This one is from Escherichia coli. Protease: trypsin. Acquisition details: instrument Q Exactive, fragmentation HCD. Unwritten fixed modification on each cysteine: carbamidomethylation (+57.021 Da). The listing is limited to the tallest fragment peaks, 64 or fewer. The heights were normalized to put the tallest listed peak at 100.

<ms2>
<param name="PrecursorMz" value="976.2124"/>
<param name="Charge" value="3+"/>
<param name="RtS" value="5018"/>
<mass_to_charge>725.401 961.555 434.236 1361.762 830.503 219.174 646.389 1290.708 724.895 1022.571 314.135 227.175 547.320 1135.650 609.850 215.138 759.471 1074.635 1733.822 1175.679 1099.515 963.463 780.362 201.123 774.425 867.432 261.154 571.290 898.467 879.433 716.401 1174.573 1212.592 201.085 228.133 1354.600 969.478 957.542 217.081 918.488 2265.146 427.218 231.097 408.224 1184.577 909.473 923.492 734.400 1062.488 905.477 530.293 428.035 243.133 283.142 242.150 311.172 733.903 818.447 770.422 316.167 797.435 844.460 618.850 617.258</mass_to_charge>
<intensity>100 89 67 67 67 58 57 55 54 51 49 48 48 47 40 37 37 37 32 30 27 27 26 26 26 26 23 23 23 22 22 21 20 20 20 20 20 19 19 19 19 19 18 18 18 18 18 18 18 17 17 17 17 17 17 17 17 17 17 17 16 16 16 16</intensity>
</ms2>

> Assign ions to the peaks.
434.236 is y4; 547.320 is y5 +L; 646.389 is y6 +V; 759.471 is y7 +L; 830.503 is y8 +A; 961.555 is y9 +M; 1074.635 is y10 +L; 1175.679 is y11 +T; 1290.708 is y12 +D; 1361.762 is y13 +A; 227.175 is b2 +IL; 725.401 is b6; 923.492 is b8 +PT; 1022.571 is b9 +V; 1135.650 is b10 +L; 618.850 is b11 2+ +T; 733.903 is b13 2+ +ET; 530.293 is y5-NH3; 609.850 is b11-H2O 2+; 724.895 is b13-H2O 2+; 774.425 is b14-H2O 2+; 201.123 is internal TV; 215.138 is internal LT; 217.081 is internal DT; 231.097 is internal TE; 316.167 is internal LMA; 734.400 is b13 2+ 13C

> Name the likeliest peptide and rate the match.
ILLM(ox)HTPTVLTETVADTLMALVLSTAR (confidence 90%)

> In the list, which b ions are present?
b2, b6, b8, b9, b10, b11 and b13.

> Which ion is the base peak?
The signal at m/z 725.401 is annotated b6: the first 6 residues (ILLMHT), charge 1+.

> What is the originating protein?
Glyoxylate/hydroxypyruvate reductase B (tkrA, P58220), residues 90 to 116.

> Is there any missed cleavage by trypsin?
Missed cleavages: none.